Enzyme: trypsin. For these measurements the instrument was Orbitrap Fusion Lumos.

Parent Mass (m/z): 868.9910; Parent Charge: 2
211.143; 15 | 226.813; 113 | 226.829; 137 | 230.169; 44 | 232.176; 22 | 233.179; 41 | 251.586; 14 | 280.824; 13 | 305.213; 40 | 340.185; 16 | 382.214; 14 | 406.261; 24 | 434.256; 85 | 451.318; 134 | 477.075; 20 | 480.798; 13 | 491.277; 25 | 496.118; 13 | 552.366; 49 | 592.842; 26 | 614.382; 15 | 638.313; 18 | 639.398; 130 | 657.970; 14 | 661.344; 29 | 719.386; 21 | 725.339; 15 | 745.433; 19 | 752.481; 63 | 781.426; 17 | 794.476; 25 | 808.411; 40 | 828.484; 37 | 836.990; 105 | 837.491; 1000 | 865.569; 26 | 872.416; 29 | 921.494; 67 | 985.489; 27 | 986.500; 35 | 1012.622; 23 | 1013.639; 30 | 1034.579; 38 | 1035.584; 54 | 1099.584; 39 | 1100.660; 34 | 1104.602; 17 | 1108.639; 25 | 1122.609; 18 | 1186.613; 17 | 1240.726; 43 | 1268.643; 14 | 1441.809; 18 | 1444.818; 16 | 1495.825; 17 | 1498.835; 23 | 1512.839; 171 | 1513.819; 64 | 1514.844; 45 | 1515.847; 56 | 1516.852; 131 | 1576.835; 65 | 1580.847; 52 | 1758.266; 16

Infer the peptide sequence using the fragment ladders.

The 2+ precursor at m/z 868.9910 corresponds to a neutral mass of 1735.967 Da.

The y ions, taken from the C-terminus, build up from water plus a proton (19.018):
y1 451.318: +432.300 = K(+304.21)
y2 552.366: +101.048 = T
y3 639.398: +87.032 = S
y4 752.481: +113.083 = L/I
y5 865.569: +113.088 = L/I
y6 1012.622: +147.053 = F
How far from the last y ion to MH+? 724.35 = unidentified residues

The b series is read from the N-terminus and starts from a proton (1.007):
b1 434.256: +433.249 = E with the terminal +304.21
b2 491.277: +57.021 = G
b3 638.313: +147.036 = M(+15.99)
b4 725.339: +87.026 = S
b5 872.416: +147.077 = F
b6 985.489: +113.073 = L/I

Assigned peptide [+304.2071]-EGM[+15.9949]SFLLSTK[+304.2071], theoretical mass 1735.968 Da. Caveat: nothing in these steps tells L from I.

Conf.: 0.99
Matched peaks:
* 451.32 = y1
* 552.37 = y2
* 639.40 = y3
* 752.48 = y4
* 865.57 = y5
* 1012.62 = y6
* 434.26 = b1
* 491.28 = b2
* 638.31 = b3
* 725.34 = b4
* 872.42 = b5
* 985.49 = b6
* 661.34 = b4-CH4SO
* 808.41 = b5-CH4SO
* 921.49 = b6-CH4SO
* 1034.58 = b7-CH4SO
* 1268.64 = b9-H2O
* 406.26 = a1
* 836.99 = precursor-CH4SO++
* 305.21 = whole tag